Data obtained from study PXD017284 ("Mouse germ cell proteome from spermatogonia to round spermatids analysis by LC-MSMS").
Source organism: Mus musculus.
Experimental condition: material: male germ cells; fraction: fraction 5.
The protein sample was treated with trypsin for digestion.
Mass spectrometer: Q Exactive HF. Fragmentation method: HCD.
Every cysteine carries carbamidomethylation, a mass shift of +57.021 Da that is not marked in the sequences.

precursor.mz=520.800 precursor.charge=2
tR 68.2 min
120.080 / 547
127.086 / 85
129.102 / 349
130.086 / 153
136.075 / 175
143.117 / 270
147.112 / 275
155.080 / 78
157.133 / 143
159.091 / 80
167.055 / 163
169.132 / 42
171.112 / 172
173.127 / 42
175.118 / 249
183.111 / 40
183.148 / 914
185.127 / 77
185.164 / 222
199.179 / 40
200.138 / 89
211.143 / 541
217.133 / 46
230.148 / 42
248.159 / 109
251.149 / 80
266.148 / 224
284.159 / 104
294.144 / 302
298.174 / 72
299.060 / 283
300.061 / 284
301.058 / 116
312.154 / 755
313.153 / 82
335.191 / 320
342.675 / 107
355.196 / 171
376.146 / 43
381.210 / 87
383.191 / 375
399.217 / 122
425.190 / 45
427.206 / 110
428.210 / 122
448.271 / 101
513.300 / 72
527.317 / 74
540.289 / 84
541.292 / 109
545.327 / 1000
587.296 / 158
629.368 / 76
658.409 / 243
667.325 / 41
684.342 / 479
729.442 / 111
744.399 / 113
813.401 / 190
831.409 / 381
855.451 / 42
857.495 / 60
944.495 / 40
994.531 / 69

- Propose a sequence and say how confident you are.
  [Gln->pyro-Glu]-QSLALPLSTK (0.99)

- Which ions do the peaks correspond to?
    147.11 y1+
  248.16 y2+
  335.19 y3+
  448.27 y4+
  545.33 y5+
  658.41 y6+
  729.44 y7+
  312.15 b3+
  383.19 b4+
  129.10 y1-H2O+
  130.09 y1-NH3+
  230.15 y2-H2O+
  527.32 y5-H2O+
  294.14 b3-H2O+
  284.16 a3+
  355.20 a4+
  298.17 int. PLS

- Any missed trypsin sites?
  None.

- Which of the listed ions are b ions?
  b3 and b4.

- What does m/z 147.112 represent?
  Identity of m/z 147.112: y1+ - the last residue (K), charge 1+.